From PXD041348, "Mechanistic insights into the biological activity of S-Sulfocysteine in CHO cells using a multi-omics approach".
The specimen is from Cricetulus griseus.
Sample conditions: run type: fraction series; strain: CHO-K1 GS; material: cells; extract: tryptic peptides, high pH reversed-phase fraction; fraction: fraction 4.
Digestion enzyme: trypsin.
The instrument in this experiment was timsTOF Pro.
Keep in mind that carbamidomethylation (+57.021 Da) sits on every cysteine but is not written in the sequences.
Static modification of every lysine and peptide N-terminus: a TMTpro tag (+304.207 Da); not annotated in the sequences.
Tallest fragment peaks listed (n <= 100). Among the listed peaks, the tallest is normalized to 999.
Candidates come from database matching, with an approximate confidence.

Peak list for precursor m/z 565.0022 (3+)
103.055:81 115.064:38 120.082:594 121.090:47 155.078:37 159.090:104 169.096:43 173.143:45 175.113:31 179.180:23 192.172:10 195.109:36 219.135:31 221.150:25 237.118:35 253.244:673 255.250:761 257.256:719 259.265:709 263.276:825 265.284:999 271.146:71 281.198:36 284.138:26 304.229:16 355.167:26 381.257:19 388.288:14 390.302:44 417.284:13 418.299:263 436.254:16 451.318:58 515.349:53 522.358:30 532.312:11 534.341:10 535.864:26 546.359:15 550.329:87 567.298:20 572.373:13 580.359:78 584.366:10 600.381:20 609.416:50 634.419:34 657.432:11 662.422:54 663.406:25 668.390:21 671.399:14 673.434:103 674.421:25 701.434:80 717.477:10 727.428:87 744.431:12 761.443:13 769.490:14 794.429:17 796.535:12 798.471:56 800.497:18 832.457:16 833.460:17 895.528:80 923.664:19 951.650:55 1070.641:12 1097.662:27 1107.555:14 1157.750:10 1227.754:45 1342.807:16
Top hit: LPWPPAFEK (prob. 95%)
Mods: only the fixed ones
Molecular formula: C71[13C]14H127N13[15N]4O18
Theoretical neutral mass: 1691.9896 Da
Precursor mass error: -2.9 ppm
Explained intensity: 20%
Bonds covered: 8 of 8
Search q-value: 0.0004
Precursor neutral mass: 1691.985 Da
Termini: one end was not made by the enzyme
Order not fixed by the main ion series: none
What each peak is: 120.082 (imm F) | 159.090 (imm W) | 390.302 (a1) | 418.299 (b1) | 451.318 (y1) | 515.349 (b2) | 580.359 (y2) | 673.434 (a3) | 701.434 (b3) | 727.428 (y3) | 798.471 (b4) | 895.528 (b5)